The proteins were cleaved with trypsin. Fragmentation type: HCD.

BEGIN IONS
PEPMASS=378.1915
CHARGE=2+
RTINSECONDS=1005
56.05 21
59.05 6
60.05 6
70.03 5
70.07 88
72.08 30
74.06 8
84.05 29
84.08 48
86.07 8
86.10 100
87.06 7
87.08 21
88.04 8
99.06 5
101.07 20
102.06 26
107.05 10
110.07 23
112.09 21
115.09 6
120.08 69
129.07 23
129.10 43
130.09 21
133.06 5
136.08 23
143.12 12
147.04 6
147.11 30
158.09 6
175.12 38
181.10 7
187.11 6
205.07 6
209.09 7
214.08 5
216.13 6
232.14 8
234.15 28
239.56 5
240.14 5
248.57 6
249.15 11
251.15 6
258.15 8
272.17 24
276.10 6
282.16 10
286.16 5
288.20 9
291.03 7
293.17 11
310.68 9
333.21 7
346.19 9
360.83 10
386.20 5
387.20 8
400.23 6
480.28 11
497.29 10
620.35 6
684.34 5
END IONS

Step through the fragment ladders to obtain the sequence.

A neutral mass of 754.368 Da follows from the precursor at m/z 378.1915 with charge 2+.

y series | from C-terminus | start H2O + H+ (19.018):
y1 147.11: +128.09 = K
y2 234.15: +87.04 = S
y3 333.21: +99.06 = V
y4 480.28: +147.07 = F
y6 684.34: +204.06 = a gap, perhaps G + M(+15.99)
From the end of the y ladder to the whole peptide (MH+): 71.04 = A

The b ions, taken from the N-terminus, build up from a proton (1.007):
b? 129.07: +128.06 = a gap, perhaps Q, or A + G
b? 276.10: +147.03 = M(+15.99)

Given the precursor mass, the b ion at 129.07 and the y ion at 684.34 break bonds that are 57.03 apart: G

Result: AGM[Oxidation]FVSK, 754.368 Da (calculated).

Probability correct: 99%
Ions assigned: 147.11 [y1 +K] | 234.15 [y2 +S] | 333.21 [y3 +V] | 480.28 [y4 +F] | 684.34 [y6 +GM[Oxidation]] | 129.07 [b2 +AG] | 276.10 [b3 +M[Oxidation]] | 129.10 [y1-H2O] | 130.09 [y1-NH3] | 216.13 [y2-H2O] | 620.35 [y6-CH4SO] | 101.07 [a2] | 346.19 [prec-CH4SO++] | 60.05 [immonium S] | 72.08 [immonium V] | 84.08 [immonium K-NH3] | 120.08 [immonium F]